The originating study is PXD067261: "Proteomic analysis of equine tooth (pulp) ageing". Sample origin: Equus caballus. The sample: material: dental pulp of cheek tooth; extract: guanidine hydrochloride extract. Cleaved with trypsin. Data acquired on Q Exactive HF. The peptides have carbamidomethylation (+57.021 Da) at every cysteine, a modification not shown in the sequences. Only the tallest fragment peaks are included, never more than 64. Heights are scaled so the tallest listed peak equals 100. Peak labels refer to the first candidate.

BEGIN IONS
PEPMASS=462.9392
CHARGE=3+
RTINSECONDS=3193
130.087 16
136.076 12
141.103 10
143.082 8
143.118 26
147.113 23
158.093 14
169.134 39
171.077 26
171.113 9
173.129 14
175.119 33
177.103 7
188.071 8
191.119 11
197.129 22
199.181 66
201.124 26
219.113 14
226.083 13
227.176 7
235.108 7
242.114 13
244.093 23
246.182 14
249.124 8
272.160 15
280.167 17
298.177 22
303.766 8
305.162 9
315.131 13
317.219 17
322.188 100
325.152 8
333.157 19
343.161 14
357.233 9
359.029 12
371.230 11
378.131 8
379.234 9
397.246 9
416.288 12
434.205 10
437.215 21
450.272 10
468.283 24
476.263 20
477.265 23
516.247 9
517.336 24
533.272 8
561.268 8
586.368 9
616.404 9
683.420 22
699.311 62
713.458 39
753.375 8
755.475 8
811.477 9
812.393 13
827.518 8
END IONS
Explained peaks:
147.113 → y1
246.182 → y2
317.219 → y3
416.288 → y4
517.336 → y5
616.404 → y6
713.458 → y7
357.233 → y7++
219.113 → b2
333.157 → b3
561.268 → b5
130.087 → y1-NH3
191.119 → a2
305.162 → a3
533.272 → a5
Call: FANEVIPVTVAVK - 99%
PTMs: none
Formula: C65H107N15O18
Error: +2.8 ppm
Matched intensity: 20%
Taxon: Equus caballus
Neutral mass: 1385.796 Da
Order taken from the database: F1-A2, E4-V5